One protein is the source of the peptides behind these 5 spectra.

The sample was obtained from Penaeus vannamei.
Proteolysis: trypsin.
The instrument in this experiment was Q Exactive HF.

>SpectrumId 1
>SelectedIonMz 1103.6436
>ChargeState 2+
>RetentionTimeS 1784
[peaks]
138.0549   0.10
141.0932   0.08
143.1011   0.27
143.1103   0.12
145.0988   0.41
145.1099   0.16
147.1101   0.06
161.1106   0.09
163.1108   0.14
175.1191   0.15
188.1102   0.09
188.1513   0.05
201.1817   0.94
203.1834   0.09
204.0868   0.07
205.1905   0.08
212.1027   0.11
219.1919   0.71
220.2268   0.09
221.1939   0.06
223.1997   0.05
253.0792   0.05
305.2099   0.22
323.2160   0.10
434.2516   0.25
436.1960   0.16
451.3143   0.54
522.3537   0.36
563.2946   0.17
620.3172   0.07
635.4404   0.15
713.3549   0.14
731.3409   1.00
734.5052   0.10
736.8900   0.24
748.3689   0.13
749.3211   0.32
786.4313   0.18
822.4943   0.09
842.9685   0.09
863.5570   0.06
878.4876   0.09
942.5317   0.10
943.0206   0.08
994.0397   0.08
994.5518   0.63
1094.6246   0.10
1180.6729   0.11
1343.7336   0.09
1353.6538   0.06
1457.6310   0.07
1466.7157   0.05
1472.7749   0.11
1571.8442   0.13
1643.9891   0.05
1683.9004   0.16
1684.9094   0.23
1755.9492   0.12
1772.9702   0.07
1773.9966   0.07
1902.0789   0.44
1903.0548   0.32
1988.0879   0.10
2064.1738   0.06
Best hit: (itraq8)-EEGQK(itraq8)YEVIAK(itraq8)
Probability: 0.99
Peaks accounted for: 305.2099 (tag ion) | 434.2516 (b1) | 451.3143 (y1) | 522.3537 (y2) | 563.2946 (b2) | 620.3172 (b3) | 635.4404 (y3) | 731.3409 (b4-NH3) | 734.5052 (y4) | 736.8900 (b7(2+)) | 748.3689 (b4) | 786.4313 (b8(2+)) | 822.4943 (y9(2+)) | 842.9685 (b9(2+)) | 863.5570 (y5) | 878.4876 (b10(2+)) | 1094.6246 (precursor-H2O(2+)) | 1180.6729 (b5) | 1343.7336 (b6) | 1472.7749 (b7) | 1571.8442 (b8) | 1643.9891 (y9) | 1684.9094 (b9) | 1755.9492 (b10)

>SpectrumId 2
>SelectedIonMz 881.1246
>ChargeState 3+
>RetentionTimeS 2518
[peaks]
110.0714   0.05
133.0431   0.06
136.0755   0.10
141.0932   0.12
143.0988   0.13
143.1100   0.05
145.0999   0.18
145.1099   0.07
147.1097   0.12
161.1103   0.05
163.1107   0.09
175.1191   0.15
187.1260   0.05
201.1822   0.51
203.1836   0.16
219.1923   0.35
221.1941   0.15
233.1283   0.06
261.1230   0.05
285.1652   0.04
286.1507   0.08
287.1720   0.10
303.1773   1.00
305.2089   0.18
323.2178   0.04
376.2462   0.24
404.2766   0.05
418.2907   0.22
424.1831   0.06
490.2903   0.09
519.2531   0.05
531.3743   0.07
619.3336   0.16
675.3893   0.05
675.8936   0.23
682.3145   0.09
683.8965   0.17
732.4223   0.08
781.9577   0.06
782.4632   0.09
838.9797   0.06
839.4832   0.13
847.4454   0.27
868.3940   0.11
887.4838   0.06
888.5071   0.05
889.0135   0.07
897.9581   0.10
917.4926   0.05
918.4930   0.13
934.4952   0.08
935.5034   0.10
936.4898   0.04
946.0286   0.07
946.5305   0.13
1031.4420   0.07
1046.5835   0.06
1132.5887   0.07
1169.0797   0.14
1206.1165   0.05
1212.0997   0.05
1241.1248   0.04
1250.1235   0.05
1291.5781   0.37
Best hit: (itraq8)-ANELDAK(itraq8)PYYWYTDQR
Probability: 0.99
Peaks accounted for: 136.0755 (Imm-Y) | 175.1191 (y1) | 233.1283 (internal-PY-CO) | 261.1230 (internal-PY) | 285.1652 (y2-H2O) | 286.1507 (y2-NH3) | 303.1773 (y2) | 376.2462 (b1) | 424.1831 (internal-PYY) | 490.2903 (b2) | 519.2531 (y4) | 619.3336 (b3) | 675.8936 (b7(2+)) | 682.3145 (y5) | 732.4223 (b4) | 847.4454 (b5) | 868.3940 (y6) | 887.4838 (b10(2+)) | 897.9581 (y11(2+)) | 918.4930 (b6) | 1291.5781 (y9)

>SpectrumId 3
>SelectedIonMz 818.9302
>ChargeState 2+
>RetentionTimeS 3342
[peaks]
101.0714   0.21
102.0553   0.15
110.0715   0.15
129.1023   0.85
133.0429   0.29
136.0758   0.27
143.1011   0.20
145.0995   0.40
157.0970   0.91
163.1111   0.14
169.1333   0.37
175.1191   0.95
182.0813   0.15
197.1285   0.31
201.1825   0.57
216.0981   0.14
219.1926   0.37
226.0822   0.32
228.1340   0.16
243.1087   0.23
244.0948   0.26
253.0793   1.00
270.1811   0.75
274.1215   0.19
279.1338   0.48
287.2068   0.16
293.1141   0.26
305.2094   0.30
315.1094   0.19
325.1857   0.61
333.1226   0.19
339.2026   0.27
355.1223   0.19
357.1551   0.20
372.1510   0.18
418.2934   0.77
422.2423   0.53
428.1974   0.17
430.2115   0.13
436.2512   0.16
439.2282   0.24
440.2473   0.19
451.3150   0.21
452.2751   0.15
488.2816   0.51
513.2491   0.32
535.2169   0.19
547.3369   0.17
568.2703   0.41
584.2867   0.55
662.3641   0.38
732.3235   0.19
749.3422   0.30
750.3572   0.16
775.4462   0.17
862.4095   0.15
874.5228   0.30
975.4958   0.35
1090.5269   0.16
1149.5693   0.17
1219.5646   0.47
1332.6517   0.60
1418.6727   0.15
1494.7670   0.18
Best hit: (itraq8)-IEDLVC(cam)DVVDR
Probability: 0.99
Peaks accounted for: 102.0553 (Imm-E) | 133.0429 (Imm-C(cam)) | 175.1191 (y1) | 418.2934 (b1) | 488.2816 (y4) | 547.3369 (b2) | 662.3641 (b3) | 775.4462 (b4) | 862.4095 (y7) | 874.5228 (b5) | 975.4958 (y8) | 1090.5269 (y9) | 1149.5693 (b7) | 1219.5646 (y10)

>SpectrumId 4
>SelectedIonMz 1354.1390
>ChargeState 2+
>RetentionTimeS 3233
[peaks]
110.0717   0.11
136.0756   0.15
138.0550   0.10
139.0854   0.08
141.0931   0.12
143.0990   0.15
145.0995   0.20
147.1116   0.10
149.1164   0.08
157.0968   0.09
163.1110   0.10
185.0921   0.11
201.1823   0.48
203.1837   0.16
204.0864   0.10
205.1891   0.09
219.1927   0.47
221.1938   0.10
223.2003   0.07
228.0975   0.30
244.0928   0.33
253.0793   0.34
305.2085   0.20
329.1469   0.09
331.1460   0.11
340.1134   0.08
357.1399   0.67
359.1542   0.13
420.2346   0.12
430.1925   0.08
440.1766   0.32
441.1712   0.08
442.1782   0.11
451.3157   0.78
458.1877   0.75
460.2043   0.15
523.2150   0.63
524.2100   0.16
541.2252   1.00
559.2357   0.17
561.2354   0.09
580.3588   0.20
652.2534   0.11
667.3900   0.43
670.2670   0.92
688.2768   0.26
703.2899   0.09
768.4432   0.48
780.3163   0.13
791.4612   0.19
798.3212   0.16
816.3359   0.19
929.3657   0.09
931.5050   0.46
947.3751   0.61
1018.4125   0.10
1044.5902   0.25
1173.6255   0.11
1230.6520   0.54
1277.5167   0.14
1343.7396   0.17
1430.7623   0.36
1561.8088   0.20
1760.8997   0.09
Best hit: (ac)-ANETTEQMAQMSLGELYTSEK(itraq8)
Probability: 0.99
Peaks accounted for: 136.0756 (Imm-Y) | 228.0975 (b2) | 244.0928 (internal-NE) | 329.1469 (a3) | 340.1134 (b3-NH3) | 357.1399 (b3) | 359.1542 (internal-TEQ) | 430.1925 (a4) | 440.1766 (b4-H2O) | 451.3157 (y1) | 458.1877 (b4) | 460.2043 (internal-TTEQ) | 541.2252 (b5-H2O) | 559.2357 (b5) | 580.3588 (y2) | 667.3900 (y3) | 670.2670 (b6-H2O) | 688.2768 (b6) | 768.4432 (y4) | 798.3212 (b7-H2O) | 816.3359 (b7) | 929.3657 (b8-H2O) | 931.5050 (y5) | 947.3751 (b8) | 1018.4125 (b9) | 1044.5902 (y6) | 1173.6255 (y7) | 1230.6520 (y8) | 1277.5167 (b11) | 1343.7396 (y9) | 1430.7623 (y10) | 1561.8088 (y11) | 1760.8997 (y13)

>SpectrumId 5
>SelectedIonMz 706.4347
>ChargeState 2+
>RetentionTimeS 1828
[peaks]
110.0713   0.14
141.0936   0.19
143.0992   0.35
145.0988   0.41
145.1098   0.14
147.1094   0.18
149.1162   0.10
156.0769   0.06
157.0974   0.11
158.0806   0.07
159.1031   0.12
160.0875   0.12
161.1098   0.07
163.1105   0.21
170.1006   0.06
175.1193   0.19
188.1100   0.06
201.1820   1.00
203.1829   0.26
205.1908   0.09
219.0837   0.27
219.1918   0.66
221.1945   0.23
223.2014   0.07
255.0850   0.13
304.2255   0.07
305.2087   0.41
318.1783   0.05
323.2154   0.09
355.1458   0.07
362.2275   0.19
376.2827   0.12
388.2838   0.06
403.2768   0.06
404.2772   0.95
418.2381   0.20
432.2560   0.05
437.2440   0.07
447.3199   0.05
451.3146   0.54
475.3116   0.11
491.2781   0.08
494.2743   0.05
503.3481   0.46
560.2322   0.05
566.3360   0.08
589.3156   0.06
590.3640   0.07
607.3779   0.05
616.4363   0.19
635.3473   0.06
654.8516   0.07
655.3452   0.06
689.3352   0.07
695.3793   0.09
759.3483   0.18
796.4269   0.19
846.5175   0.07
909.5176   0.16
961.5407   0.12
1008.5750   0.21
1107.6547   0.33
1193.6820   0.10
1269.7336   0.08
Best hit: (itraq8)-VVITEDK(itraq8)
Probability: 0.99
Peaks accounted for: 305.2087 (tag ion) | 376.2827 (a1) | 404.2772 (b1) | 451.3146 (y1) | 503.3481 (b2) | 566.3360 (y2) | 616.4363 (b3) | 695.3793 (y3) | 796.4269 (y4) | 846.5175 (b5) | 909.5176 (y5) | 961.5407 (b6) | 1008.5750 (y6)

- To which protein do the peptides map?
  Asparagine--tRNA ligase, cytoplasmic (C7M84_014166, A0A423SUA7).

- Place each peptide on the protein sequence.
  ANETTEQMAQMSLGELYTSEK (2-22), EEGQKYEVIAK (61-71), VVITEDK (112-118), IEDLVCDVVDR (365-375), ANELDAKPYYWYTDQR (487-502).

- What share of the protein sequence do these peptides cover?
  66 of 544 residues, which is 12%.